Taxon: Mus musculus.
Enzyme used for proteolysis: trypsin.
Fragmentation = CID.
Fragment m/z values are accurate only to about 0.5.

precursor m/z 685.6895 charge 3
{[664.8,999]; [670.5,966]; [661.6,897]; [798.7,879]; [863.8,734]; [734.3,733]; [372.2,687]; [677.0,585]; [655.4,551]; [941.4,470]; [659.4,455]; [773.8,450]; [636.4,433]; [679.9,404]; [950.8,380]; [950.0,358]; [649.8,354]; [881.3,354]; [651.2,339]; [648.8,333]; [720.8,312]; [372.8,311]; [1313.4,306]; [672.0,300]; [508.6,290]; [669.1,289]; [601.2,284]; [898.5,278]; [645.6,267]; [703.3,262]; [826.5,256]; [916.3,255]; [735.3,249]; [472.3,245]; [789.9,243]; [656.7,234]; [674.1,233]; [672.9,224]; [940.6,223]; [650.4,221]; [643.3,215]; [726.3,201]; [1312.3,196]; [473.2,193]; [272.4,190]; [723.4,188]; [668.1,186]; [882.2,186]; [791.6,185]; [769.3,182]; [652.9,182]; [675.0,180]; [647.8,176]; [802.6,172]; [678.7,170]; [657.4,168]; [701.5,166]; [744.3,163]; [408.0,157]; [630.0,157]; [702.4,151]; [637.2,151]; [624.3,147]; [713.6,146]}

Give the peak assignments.
y4++ = 272.4; y5 = 672.0; y6++ = 372.2; y11++ = 661.6; y14++ = 863.8; b4 = 734.3; b5 = 881.3; b9 = 1312.3; b9++ = 656.7; b14++ = 941.4; b9-H2O++ = 647.8; y6-NH3 or y12++ = 726.3; precursor-H2O+++ = 679.9; b4 iso1 = 735.3; b5 iso1 = 882.2

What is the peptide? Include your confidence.
(+229.16)-VFEEFMQGDAEVLRR
Match confidence: 99%

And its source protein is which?
Inositol-trisphosphate 3-kinase A (Itpka, Q8R071), residues 356 to 370.

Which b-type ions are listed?
b4, b5, b9 and b14.